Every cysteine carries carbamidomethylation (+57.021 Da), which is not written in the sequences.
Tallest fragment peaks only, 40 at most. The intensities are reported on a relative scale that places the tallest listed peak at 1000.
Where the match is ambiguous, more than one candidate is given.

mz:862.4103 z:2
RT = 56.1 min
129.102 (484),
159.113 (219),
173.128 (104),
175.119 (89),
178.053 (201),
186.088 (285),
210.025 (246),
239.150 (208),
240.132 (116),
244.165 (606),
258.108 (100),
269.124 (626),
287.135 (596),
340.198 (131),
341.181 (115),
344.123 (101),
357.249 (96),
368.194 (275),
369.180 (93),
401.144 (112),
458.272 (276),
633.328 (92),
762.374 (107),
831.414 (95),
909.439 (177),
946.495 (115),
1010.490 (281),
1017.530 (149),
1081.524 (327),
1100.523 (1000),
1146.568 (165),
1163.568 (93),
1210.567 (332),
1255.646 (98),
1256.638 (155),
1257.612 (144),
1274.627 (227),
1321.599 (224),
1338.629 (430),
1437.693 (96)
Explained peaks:
129.102  y1-H2O
186.088  b2
244.165  y2
258.108  internal-QE
269.124  b3-H2O
287.135  b3
357.249  y3
368.194  b4-H2O
369.180  b4-NH3
633.328  y5
762.374  y6
909.439  y7
1010.490  y8
1017.530  y9-CH4SO
1081.524  y9
1146.568  y10-CH4SO
1210.567  y10
1274.627  y11-CH4SO
1321.599  y11-NH3
1338.629  y11
1437.693  y12
Suggested sequence: ANTVQEATFQ[Deamidated]M[Oxidation]ELPK
Confidence: 0.99
Also possible: none in contention
Formula: C74H118N18O27S
Monoisotopic mass: 1722.8135 Da
Precursor error: -4.3 ppm
Share of listed intensity explained: 61%
Bonds covered: 11 of 14
Protein: Inter-alpha-trypsin inhibitor heavy chain H4 (ITIH4, Q14624)
Species: Homo sapiens
Precursor neutral mass: 1722.806 Da
Stretches of unproven order: A1-N2, M11-E12, P14-K15

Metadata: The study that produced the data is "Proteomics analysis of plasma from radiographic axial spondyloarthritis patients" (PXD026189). The sample originates from Homo sapiens. The sample: material: depleted plasma; treatment: adalimumab; clinical group: axial spondyloarthritis, non-responder. The peptides come from proteins digested with trypsin. MS instrument: Q Exactive HF.